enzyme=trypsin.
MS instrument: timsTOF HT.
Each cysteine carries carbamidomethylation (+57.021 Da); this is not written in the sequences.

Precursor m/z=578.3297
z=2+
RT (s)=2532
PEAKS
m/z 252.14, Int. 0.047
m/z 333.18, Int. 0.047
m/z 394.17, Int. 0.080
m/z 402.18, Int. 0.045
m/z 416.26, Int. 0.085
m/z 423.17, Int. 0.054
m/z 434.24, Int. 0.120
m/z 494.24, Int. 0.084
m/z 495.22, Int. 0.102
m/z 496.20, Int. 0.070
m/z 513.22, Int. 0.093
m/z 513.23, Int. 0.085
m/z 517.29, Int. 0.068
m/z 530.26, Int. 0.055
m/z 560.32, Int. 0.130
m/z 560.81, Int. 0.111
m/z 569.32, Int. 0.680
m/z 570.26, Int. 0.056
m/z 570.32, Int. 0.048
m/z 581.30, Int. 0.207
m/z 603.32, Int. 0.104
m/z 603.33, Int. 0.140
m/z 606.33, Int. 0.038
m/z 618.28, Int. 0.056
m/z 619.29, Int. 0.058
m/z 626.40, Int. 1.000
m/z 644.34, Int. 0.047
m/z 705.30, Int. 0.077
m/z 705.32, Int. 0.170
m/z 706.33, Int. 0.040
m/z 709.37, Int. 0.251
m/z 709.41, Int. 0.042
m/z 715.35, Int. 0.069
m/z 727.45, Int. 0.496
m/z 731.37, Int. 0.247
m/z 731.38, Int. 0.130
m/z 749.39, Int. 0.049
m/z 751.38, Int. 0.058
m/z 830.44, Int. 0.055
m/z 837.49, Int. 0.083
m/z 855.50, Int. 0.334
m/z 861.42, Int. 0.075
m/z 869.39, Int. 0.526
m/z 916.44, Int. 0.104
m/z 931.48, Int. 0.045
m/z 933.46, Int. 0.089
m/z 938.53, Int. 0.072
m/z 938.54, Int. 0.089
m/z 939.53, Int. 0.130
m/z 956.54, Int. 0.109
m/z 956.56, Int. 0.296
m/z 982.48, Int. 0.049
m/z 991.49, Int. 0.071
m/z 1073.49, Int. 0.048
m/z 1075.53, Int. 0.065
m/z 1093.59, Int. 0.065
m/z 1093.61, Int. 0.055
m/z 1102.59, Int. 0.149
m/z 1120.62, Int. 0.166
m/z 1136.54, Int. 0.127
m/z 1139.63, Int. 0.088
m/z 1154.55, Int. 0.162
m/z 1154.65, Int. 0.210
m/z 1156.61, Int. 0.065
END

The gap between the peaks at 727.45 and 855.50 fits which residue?
The gap comes to 128.05. The residue that fits is glutamine (Q), residue mass 128.06.

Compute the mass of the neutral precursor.
In daltons, 1154.645, from (m/z − 1.00728) × 2.

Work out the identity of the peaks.
416.26: y3
513.23: b5-NH3
530.26: b5
569.32: precursor-H2O 2+
626.40: y5
727.45: y6
837.49: y7-H2O
855.50: y7
938.54: y8-H2O
939.53: y8-NH3
956.56: y8

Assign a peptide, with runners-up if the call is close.
QATQTPLLQR
Reliability: 99%
Not ruled out: -

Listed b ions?
b5.

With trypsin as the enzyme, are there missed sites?
Missed sites: 0.

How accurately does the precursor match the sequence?
The calculated m/z comes out at 578.3277, for an error of +3.5 ppm.

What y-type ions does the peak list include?
y3, y5, y6, y7 and y8.